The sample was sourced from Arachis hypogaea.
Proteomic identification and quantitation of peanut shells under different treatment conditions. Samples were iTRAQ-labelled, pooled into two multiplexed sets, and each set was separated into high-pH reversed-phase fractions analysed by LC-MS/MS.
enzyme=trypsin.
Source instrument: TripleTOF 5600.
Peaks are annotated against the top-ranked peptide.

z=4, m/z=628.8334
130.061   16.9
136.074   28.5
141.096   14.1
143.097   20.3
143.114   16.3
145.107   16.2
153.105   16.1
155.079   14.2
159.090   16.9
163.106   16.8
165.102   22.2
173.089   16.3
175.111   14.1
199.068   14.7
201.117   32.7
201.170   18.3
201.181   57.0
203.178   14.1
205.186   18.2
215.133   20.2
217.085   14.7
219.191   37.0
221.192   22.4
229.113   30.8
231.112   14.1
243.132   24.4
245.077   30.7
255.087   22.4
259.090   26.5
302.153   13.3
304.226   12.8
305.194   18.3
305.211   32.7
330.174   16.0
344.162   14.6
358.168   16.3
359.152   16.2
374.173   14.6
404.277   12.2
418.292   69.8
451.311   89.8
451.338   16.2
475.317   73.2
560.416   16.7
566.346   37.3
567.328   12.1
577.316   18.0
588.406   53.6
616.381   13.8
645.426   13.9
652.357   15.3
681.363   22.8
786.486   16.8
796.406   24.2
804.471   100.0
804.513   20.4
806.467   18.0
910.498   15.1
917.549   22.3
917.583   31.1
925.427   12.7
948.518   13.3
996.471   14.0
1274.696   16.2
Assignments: 451.311 = y1 +K[iTRAQ8plex], 566.346 = y2 +D, 681.363 = y3 +D, 796.406 = y4 +D, 925.427 = y5 +E, 996.471 = y6 +A, 418.292 = b1 +[iTRAQ8plex]-L, 475.317 = b2 +G, 588.406 = b3 +L, 804.471 = b5 +TD, 917.549 = b6 +L, 1274.696 = b9 +LED, 560.416 = a3, 305.211 = intact tag
Candidate peptides:
- [iTRAQ8plex]-LGLTDLLEDLEAEDDDK[iTRAQ8plex]: near certain
Elemental formula: C94[13C]14H178N24[15N]2O41
Theoretical neutral mass: 2511.3053 Da
Precursor error: -0.3 ppm
Intensity explained: 38%
Cleavages seen: 12 of 16
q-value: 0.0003